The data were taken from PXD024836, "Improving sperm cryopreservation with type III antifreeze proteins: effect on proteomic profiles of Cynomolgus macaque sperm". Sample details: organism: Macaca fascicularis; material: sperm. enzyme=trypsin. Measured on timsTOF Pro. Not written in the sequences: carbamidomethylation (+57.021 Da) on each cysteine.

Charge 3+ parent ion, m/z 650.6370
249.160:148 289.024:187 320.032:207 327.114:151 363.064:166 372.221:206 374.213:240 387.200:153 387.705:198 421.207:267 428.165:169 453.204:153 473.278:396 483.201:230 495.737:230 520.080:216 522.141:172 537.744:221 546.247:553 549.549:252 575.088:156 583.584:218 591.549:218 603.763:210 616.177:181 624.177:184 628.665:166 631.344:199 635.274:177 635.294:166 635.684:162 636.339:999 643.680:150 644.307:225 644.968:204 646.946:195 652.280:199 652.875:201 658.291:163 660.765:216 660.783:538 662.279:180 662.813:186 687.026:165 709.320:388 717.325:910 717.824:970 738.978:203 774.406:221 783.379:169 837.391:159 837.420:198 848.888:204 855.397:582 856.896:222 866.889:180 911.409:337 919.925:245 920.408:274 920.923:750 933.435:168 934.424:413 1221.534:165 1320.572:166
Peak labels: nothing assigned
Top hit: not identified